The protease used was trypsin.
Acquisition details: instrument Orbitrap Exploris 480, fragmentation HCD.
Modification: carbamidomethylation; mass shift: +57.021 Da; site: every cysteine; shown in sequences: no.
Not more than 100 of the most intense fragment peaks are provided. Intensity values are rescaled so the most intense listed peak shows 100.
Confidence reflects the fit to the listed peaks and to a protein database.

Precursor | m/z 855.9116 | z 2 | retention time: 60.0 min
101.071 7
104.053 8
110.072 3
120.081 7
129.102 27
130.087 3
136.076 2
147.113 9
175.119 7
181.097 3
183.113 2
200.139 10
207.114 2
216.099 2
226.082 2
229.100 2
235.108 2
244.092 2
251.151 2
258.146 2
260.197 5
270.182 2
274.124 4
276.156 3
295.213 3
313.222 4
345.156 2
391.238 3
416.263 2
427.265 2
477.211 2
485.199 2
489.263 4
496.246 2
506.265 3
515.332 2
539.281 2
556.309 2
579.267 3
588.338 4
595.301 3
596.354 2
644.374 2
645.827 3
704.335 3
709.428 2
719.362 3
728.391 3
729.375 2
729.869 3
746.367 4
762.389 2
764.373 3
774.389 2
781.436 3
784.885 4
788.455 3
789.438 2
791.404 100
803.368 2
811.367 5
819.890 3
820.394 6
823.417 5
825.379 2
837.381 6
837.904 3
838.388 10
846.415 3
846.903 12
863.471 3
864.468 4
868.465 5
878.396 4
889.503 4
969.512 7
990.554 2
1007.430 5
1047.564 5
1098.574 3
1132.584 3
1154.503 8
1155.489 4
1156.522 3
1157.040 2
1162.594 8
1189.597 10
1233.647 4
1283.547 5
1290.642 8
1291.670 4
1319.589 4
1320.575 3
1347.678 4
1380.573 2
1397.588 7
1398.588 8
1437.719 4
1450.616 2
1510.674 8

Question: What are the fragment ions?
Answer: 175.12 [y1 +R]; 416.26 [y4 +GLA]; 515.33 [y5 +V]; 644.37 [y6 +E]; 781.44 [y7 +H]; 868.47 [y8 +S]; 969.51 [y9 +T]; 1132.58 [y10 +Y]; 1189.60 [y11 +G]; 595.30 [y11++]; 1290.64 [y12 +T]; 645.83 [y12++]; 1437.72 [y13 +F]; 719.36 [y13++]; 784.89 [y14++ +M]; 820.39 [y15++ +A]; 274.12 [b3 +AAM]; 579.27 [b6 +FTG]; 846.90 [precursor-H2O++]; 270.18 [internal VGL]; 104.05 [imm. M]; 110.07 [imm. H]; 120.08 [imm. F]; 136.08 [imm. Y]

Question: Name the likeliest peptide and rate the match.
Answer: AAMFTGYTSHEVGLAR
Posterior probability: 0.90
Alternative assignments: none in contention
Probably mixed in: AKLNEFENEEDMLK, charge 2, m/z 855.41; its peaks: 147.11 [y1]; 200.14 [b2]; 260.20 [y2]; 313.22 [b3]; 391.24 [y3]; 427.27 [b4]; 506.27 [y4]; 556.31 [b5]; 878.40 [y7]; 1154.50 [y9]; 1283.55 [y10]; 1397.59 [y11]; 1450.62 [b12]; 1510.67 [y12]